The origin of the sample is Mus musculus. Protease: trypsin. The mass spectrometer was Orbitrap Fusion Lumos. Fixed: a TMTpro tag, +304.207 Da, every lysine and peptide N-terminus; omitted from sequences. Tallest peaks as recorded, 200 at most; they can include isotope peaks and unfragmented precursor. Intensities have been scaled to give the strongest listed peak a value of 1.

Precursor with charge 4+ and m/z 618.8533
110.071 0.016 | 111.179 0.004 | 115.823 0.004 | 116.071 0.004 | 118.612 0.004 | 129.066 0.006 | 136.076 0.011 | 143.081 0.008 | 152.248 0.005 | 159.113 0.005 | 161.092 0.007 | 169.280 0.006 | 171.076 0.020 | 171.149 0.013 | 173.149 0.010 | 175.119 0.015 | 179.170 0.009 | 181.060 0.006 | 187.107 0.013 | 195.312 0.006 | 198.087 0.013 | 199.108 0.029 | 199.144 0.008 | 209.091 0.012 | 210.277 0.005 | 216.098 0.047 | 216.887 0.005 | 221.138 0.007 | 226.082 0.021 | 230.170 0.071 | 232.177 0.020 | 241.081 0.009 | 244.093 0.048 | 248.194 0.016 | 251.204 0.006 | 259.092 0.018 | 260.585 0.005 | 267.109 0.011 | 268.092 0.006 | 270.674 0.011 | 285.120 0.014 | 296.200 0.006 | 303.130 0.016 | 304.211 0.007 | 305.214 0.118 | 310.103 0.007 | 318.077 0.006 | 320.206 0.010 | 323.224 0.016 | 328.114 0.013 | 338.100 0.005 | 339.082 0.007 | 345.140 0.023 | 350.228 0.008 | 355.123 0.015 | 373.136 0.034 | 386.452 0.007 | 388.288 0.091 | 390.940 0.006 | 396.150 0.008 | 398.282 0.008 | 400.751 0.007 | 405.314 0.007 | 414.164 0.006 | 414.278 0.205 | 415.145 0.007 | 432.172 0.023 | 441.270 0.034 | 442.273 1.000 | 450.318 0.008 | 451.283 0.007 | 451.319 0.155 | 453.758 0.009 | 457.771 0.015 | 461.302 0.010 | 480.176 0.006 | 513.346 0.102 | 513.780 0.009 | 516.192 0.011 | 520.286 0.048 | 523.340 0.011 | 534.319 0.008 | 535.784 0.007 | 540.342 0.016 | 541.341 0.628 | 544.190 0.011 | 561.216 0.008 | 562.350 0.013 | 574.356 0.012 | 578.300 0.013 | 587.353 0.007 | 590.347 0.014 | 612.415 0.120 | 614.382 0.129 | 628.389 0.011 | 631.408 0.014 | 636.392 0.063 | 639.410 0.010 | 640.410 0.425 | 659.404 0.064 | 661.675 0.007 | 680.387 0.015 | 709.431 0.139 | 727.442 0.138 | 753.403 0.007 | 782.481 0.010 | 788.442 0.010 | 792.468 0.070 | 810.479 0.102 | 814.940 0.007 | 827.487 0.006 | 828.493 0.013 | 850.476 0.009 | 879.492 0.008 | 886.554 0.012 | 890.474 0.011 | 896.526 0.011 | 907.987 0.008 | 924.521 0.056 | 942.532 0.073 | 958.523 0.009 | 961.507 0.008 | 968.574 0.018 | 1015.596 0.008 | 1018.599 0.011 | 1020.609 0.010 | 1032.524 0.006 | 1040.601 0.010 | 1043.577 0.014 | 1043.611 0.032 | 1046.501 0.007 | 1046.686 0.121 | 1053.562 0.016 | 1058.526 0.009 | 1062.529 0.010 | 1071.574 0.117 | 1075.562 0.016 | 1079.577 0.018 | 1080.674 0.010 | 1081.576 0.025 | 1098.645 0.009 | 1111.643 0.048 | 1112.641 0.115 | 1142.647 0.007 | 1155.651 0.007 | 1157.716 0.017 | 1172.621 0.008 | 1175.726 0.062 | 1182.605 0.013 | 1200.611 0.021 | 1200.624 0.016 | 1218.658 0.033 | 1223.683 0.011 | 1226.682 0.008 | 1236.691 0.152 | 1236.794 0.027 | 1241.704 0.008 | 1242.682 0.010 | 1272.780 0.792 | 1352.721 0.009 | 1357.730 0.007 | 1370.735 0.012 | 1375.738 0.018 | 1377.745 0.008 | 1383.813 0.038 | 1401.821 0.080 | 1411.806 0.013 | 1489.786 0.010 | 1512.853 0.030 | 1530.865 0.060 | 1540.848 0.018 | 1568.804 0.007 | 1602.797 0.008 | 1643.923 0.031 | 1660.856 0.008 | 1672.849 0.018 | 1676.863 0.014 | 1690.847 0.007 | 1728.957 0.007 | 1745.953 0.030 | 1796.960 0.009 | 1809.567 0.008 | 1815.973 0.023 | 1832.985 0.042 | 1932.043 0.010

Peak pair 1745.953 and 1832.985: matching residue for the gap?
Peak-to-peak difference 87.032; matches serine (S), residue mass 87.032.

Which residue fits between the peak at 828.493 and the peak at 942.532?
Observed 114.039, residue mass 114.043, matched to asparagine (N).

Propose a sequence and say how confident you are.
HVVSTNEEPEKYK
Est. probability: 99%
Competing matches: none

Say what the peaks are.
  442.273 b1
  1272.780 y5
  541.341 b2
  640.410 b3
  414.278 a1
  451.319 y1
  1236.691 precursor(2+)
  709.431 b4-H2O
  727.442 b4
  614.382 y2
  1046.686 y3
  612.415 a3
  305.214 tag ion
  1071.574 b7
  810.479 b5-H2O
  513.346 a2
  1401.821 y6
  942.532 b6
  659.404 int. PEK
  1175.726 y4
  1530.865 y7
  924.521 b6-H2O
  244.093 int. NE
  216.098 int. TN
  1832.985 y10
  1383.813 y6-H2O
  373.136 int. NEE
  1745.953 y9
  1512.853 y7-H2O
  1815.973 y10-NH3
  432.172 int. STNE
  345.140 int. TNE
  226.082 int. NE-H2O
  259.092 int. EE
  1157.716 y4-H2O
  1200.624 b8
  1053.562 b7-H2O
  110.071 imm(H)
  303.130 int. STN
  355.123 int. NEE-H2O
  285.120 int. STN-H2O
  1043.577 a7
  171.149 int. VV-CO
  1182.605 b8-H2O
  562.350 int. EK
  187.107 int. VS
  828.493 b5
  198.087 int. TN-H2O
  136.076 imm(Y)
  1932.043 y11
  788.442 int. EPEK
  241.081 int. EE-H2O
  199.144 int. VV
  1172.621 a8
  907.987 y10-H2O(2+)
  159.113 int. VS-CO

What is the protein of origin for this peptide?
Tubulointerstitial nephritis antigen-like (Tinag, Q9WUR0), residues 393 to 405.

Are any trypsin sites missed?
Missed sites: 1, after K11.

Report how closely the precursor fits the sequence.
Using the theoretical m/z of 618.8533, one obtains an error of 0.0 ppm.